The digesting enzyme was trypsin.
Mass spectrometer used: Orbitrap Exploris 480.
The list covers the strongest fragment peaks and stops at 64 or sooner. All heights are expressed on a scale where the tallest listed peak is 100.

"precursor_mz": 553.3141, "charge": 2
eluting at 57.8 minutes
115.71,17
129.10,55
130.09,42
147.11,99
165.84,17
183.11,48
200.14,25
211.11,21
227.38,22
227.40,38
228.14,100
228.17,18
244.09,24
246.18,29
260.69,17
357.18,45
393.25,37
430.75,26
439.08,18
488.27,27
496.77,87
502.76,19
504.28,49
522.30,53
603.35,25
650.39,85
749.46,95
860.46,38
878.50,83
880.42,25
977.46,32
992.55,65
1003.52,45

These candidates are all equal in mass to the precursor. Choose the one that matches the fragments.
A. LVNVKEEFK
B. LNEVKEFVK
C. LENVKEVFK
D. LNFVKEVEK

LNEVKEFVK, listed as B.

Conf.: near certain, 99%
What each peak is: 228.14: b2+ | 147.11: y1+ | 749.46: y6+ | 496.77: y8++ | 650.39: y5+ | 878.50: y7+ | 992.55: y8+ | 129.10: y1-H2O+ | 522.30: y4+ | 504.28: y4-H2O+ | 357.18: b3+ | 130.09: y1-NH3+ | 860.46: b7+ | 393.25: y3+ | 246.18: y2+ | 488.27: y8-NH3++ | 430.75: y7-H2O++ | 200.14: a2+ | 244.09: int(NE) | 211.11: b2-NH3+ | 228.17: y2-H2O+